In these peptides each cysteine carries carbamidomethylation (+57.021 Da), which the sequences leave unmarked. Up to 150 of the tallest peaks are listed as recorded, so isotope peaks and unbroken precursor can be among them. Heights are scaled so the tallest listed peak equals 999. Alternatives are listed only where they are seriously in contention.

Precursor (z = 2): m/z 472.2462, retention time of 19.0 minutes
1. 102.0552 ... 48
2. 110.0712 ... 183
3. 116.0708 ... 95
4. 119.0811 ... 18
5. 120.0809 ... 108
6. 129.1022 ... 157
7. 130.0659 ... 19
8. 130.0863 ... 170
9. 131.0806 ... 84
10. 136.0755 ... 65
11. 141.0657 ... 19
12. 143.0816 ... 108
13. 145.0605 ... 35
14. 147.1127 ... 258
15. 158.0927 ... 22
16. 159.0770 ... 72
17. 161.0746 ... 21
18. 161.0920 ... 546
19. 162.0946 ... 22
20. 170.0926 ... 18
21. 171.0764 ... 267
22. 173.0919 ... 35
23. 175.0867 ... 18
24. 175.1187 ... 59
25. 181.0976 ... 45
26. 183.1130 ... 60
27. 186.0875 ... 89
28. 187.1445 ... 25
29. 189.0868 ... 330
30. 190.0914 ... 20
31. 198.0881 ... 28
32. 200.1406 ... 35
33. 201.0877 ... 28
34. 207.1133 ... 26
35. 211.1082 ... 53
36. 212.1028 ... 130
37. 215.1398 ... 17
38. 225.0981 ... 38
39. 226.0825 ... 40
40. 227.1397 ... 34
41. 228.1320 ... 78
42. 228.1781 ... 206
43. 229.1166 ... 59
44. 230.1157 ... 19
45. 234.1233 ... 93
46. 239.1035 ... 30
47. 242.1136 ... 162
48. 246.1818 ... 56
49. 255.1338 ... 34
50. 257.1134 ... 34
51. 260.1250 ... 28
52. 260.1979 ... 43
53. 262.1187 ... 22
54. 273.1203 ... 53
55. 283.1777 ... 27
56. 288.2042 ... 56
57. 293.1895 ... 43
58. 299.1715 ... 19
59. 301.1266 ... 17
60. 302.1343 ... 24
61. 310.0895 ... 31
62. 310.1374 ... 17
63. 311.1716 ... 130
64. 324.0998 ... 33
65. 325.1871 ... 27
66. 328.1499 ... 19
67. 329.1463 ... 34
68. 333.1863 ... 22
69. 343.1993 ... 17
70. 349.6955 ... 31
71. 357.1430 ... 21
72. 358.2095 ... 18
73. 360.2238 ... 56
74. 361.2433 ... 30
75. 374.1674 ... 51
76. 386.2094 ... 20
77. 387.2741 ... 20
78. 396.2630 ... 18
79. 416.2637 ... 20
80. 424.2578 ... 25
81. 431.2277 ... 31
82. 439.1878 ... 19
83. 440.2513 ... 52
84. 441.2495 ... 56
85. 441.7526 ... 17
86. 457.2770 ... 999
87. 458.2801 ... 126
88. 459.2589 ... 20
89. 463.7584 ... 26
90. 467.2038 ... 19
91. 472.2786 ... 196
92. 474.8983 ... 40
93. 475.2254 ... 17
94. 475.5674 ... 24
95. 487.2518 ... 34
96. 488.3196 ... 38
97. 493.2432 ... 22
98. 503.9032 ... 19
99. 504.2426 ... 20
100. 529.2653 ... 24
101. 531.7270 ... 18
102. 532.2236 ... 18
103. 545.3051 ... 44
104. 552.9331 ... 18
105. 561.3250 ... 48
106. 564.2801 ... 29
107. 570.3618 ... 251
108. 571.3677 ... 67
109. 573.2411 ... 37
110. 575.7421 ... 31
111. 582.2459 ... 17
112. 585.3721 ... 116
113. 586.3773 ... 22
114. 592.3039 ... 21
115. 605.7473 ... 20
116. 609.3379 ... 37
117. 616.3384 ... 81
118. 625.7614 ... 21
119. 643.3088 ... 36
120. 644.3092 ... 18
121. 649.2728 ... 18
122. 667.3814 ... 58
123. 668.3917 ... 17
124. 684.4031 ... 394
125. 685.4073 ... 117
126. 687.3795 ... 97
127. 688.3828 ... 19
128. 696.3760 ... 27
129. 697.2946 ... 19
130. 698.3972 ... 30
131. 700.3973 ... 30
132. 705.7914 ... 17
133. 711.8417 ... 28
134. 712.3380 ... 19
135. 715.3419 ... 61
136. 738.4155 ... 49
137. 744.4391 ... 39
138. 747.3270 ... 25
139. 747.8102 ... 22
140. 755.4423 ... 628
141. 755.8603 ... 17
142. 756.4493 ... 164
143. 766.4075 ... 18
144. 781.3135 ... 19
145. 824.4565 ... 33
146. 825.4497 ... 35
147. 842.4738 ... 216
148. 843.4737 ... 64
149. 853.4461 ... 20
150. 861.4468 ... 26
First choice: ENDPTVLR
ID confidence: doubtful, 35%
Next best: [Delta:H(2)C(2)]-ETAAEVAAR (doubtful, 15%)
Different peptides fit this precursor.
Neutral mass: 942.478 Da
What each peak is, taking the likeliest candidate: 585.3721 is y5, 175.1187 is y1, 288.2042 is y2, 102.0552 is a1, 293.1895 is y5²⁺, 226.0825 is b2-H2O, 488.3196 is y4, 700.3973 is y6, 586.3773 is y5+i, 158.0927 is y1-NH3, 387.2741 is y3

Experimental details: The sample was prepared from Equus caballus. Conditions of this sample: material: spermatozoa (semen pellet). Proteins were cut into peptides with trypsin. Fragmentation: HCD; instrument: Q Exactive HF.